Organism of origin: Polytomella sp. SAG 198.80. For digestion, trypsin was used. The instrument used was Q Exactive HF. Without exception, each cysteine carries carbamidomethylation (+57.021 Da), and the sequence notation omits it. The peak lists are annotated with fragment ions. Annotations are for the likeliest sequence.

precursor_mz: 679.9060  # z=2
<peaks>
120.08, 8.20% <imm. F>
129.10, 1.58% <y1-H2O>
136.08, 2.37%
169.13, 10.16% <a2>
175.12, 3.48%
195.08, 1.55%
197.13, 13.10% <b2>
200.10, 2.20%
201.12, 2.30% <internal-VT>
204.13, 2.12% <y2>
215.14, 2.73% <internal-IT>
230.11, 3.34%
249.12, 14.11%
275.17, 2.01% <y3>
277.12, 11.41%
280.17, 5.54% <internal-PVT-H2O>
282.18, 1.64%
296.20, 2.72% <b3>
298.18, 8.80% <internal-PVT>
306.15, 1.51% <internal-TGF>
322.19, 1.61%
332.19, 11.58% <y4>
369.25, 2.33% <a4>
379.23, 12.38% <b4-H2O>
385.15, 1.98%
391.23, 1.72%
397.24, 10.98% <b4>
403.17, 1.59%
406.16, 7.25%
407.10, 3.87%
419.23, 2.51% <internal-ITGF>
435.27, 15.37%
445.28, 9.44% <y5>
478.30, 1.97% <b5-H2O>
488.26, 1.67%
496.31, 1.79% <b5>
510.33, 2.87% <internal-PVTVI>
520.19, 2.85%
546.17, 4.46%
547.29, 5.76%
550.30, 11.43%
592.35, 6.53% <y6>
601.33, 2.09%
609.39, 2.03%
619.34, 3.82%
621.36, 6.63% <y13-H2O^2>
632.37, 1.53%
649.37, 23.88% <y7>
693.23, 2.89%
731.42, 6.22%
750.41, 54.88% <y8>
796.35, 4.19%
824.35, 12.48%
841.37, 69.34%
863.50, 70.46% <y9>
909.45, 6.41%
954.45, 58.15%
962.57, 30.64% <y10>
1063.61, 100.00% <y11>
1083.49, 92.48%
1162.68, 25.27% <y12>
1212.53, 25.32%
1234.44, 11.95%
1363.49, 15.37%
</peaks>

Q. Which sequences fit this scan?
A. VPVTVITGFLGAGK - near certain, 99%
Probable co-eluting peptide: FEELCMDLFR/2 at m/z 680.31, with y1 = 175.12 | b2 = 277.12 | y2 = 322.19 | b3 = 406.16 | y3 = 435.27 | y4 = 550.30 | y6 = 841.37 | y7 = 954.45 | y8 = 1083.49 | y9 = 1212.53